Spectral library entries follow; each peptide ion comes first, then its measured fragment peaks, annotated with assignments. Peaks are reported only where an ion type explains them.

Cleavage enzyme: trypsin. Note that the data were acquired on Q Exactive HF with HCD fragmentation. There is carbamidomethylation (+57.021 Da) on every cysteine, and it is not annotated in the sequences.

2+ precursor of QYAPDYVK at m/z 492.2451
70.0659 : 52 immonium P; 72.0815 : 60 immonium V; 84.0452 : 35 immonium Q-NH3; 84.0814 : 47 immonium K-NH3; 101.0715 : 20 a1;
129.1025 : 44 y1-H2O; 130.0867 : 56 y1-NH3; 136.0760 : 100 immonium Y; 141.1027 : 3 int AP-CO; 147.1132 : 91 y1;
169.0981 : 2 int AP; 185.0926 : 8 int PD-CO; 213.0874 : 73 int PD; 246.1818 : 29 y2; 251.1045 : 4 int DY-CO;
264.1341 : 32 a2; 274.1187 : 36 b2-H2O; 275.1004 : 21 b2-NH3; 279.0993 : 9 int DY; 284.1240 : 14 int APD;
292.1293 : 4 b2; 311.1660 : 52 y5^2+; 345.1559 : 42 b3-H2O; 346.1435 : 4 b3-NH3; 363.1686 : 3 b3;
376.1505 : 82 int PDY; 409.2455 : 35 y3; 475.2180 : 17 int PDYV; 483.2426 : 11 p-H2O^2+; 524.2738 : 24 y4;
557.2368 : 62 b5-H2O; 621.3254 : 65 y5; 692.3666 : 34 y6; 720.3010 : 22 b6-H2O
Match probability: 99%

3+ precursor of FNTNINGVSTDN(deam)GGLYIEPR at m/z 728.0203
161.0925 : 4 int ST-CO; 171.0766 : 11 int ST-H2O; 172.0714 : 8 int NG; 173.0563 : 3 int N(deam)G; 175.1196 : 10 y1;
189.0877 : 5 int ST; 200.1402 : 4 int NI-CO; 216.0985 : 14 int NT; 228.1350 : 4 int NI; 230.0777 : 7 int N(deam)GG;
234.1242 : 3 a2; 245.0923 : 5 b2-NH3; 249.1599 : 9 int LY-CO; 254.1617 : 3 y2-H2O; 255.1457 : 15 y2-NH3;
262.1192 : 16 b2; 271.1404 : 8 int NGV; 272.1722 : 100 y2; 277.1549 : 5 int LY; 286.1044 : 8 int STD-H2O;
304.1143 : 4 int STD; 329.1826 : 3 int TNI; 345.1595 : 3 b3-H2O; 363.1641 : 5 b3; 383.2062 : 4 y3-H2O;
399.2004 : 3 int NING; 401.2154 : 28 y3; 443.2296 : 5 int NTNI; 459.1993 : 5 b4-H2O; 460.1865 : 5 b4-NH3;
477.2111 : 8 b4; 514.2997 : 46 y4; 562.3002 : 4 a5; 572.2834 : 3 b5-H2O; 573.2704 : 5 b5-NH3;
590.2927 : 10 b5; 677.3638 : 87 y5; 687.3132 : 3 b6-NH3; 743.3480 : 3 b7-H2O; 744.3394 : 6 b7-NH3;
761.3561 : 8 b7; 790.4464 : 13 y6; 843.4071 : 6 b8-NH3; 847.4697 : 26 y7; 860.4213 : 3 b8;
904.4918 : 33 y8; 1001.5076 : 3 y9-H2O; 1002.4990 : 4 y9-NH3; 1019.5204 : 38 y9; 1116.5435 : 4 y10-H2O;
1134.5454 : 21 y10; 1235.6024 : 5 y11; 1304.6235 : 3 y12-H2O; 1322.6261 : 14 y12
Match probability: 99%

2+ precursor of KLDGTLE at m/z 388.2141
74.0607 : 3 immonium T; 84.0452 : 26 immonium E-H2O; 84.0816 : 50 immonium K-NH3; 86.0973 : 83 immonium L/I; 101.1080 : 2 a1;
102.0558 : 30 immonium E; 130.0505 : 40 y1-H2O; 148.0610 : 100 y1; 214.1923 : 5 a2; 242.1859 : 4 b2;
249.1408 : 3 b5-H2O^2+; 256.0942 : 5 int DGT-H2O; 261.1450 : 5 y2; 274.1044 : 6 int DGT; 339.2052 : 2 b3-H2O;
357.2177 : 3 b3; 487.2891 : 5 a5; 497.2737 : 12 b5-H2O; 515.2843 : 8 b5
Match probability: 90%